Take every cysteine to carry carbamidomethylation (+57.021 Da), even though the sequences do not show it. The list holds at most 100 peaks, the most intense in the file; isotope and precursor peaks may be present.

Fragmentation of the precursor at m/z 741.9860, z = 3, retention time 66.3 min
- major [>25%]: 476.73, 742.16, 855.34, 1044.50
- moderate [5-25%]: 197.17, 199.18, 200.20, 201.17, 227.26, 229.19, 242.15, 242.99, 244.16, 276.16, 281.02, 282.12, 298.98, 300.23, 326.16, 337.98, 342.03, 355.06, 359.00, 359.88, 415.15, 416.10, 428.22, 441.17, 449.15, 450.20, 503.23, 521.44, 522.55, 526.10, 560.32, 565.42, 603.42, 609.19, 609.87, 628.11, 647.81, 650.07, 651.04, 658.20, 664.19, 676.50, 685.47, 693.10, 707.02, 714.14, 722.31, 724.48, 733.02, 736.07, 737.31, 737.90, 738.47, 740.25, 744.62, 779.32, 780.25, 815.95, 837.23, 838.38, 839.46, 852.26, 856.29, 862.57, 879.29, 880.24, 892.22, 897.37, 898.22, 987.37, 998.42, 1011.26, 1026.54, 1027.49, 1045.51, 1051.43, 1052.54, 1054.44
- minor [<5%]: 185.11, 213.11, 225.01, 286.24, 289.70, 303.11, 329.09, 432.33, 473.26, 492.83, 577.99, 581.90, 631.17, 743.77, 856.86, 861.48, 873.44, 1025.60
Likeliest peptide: SHTDPAMDPVEFCSEAFQR - secure, 99%
Mods: only the fixed ones | Calculated monoisotopic mass: 2222.9361 Da | Precursor mass error: +0.0 ppm | Backbone bonds with an ion: 14 of 18 | Species: Mus musculus | Measured neutral mass: 2222.936 Da
Assigned peaks:
mz,ion
225.01,b2
303.11,y2
326.16,b3
428.22,b8++
441.17,b4
450.20,y3
476.73,b9++
503.23,y4-H2O
521.44,y4
522.55,y4 M+1
609.19,b6
685.47,y11++
722.31,b7-H2O
737.31,y6
855.34,b8
856.29,b8 M+1
897.37,y7
1025.60,b18++
1044.50,y8
1045.51,y8 M+1
1051.43,b10
1052.54,b10 M+1

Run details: The sample analysed here came from Mus musculus. The study asks which proteins the TP53 target E3 ubiquitin ligase RNF144B controls during suppression of transformation. Oncogene-expressing (E1A and HRas G12V) mouse embryonic fibroblasts carrying a control shRNA against Renilla luciferase or an shRNA against Rnf144b were compared by label-free steady-state proteomics in three biological replicates each. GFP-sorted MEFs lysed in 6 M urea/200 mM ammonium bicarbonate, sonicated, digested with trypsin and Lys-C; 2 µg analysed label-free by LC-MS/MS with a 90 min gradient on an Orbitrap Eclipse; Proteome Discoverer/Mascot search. Sample conditions: material: oncogene-expressing (E1A, HRas G12V) mouse embryonic fibroblasts; genotype: Rnf144b knockdown (shRNA); medium: DMEM with 10% FBS. Digestion: trypsin. Fragmentation by HCD; spectra measured on Orbitrap Eclipse. Fragments were measured at unit resolution, so match them within 0.5 m/z.